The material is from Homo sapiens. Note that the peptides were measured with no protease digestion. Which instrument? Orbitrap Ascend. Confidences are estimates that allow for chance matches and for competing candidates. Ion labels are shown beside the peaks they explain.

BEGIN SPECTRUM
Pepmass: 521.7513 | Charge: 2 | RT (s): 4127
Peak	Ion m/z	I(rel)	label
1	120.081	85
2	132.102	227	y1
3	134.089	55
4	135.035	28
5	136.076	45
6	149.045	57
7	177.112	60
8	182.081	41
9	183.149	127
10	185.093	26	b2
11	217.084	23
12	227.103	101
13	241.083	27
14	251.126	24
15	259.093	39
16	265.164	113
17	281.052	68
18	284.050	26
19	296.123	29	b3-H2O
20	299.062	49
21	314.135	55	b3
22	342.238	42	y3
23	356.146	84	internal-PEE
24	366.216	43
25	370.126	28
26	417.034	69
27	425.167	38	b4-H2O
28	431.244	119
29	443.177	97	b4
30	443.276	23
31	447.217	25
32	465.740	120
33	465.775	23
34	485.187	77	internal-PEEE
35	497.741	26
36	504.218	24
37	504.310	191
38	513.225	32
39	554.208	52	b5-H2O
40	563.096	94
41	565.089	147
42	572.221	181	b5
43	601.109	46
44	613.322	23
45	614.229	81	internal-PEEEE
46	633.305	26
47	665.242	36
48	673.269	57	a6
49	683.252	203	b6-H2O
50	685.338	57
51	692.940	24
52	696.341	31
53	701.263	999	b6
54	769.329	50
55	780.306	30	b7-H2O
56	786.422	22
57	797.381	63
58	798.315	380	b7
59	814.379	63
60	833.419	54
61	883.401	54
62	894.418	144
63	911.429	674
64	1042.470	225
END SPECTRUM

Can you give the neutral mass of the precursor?
Take the m/z, subtract 1.00728, multiply what remains by 2, and you get 1041.488 Da.

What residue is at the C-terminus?
The residue is leucine or isoleucine (L/I).

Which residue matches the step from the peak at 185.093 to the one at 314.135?
It works out to 129.042, which fits glutamate (E) (residue mass 129.043).

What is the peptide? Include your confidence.
SPEEEEPIL
Probability: 99%